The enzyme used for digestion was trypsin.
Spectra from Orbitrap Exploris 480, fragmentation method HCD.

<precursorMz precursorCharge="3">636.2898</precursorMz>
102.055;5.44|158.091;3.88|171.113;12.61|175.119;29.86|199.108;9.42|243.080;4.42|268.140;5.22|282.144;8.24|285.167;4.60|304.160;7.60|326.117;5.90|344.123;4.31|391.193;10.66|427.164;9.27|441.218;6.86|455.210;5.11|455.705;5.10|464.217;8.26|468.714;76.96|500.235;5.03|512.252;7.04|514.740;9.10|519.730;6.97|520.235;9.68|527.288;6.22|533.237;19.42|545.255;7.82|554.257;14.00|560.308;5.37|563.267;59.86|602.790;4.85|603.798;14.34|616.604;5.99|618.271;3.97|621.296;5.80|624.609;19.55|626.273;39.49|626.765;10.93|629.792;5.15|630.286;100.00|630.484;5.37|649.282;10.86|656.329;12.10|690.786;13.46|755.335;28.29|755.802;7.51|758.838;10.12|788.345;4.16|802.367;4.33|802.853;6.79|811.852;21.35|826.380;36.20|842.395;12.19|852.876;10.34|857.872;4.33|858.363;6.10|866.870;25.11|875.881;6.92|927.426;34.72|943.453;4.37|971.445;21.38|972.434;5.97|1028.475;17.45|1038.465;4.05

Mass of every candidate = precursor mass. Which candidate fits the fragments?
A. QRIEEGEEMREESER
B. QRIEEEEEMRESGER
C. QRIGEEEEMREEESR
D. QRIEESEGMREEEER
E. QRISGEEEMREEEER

Answer: A
b and y ions matched: 19 for A, 10 for B, 13 for C, 10 for D and 6 for E.

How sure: 0.99
Peak identities: prec-H2O(3+) at 630.286, y7(2+) at 468.714, y10(2+) at 626.273, y1 at 175.119, b14(2+) at 866.870, b8 at 971.445, y13(2+) at 811.852, y8(2+) at 533.237, y11(2+) at 690.786, b7 at 842.395, b5 at 656.329, y5 at 649.282, y3 at 391.193, b12(2+) at 758.838, y4 at 520.235, y2 at 304.160, y13-H2O(2+) at 802.853, b4 at 527.288, b14-NH3(2+) at 858.363, immonium E at 102.055, b2-NH3 at 268.140, b10(2+) at 629.792, b2 at 285.167, a8 at 943.453, b14-H2O(2+) at 857.872, b13(2+) at 802.367, y6-NH3 at 788.345, y1-NH3 at 158.091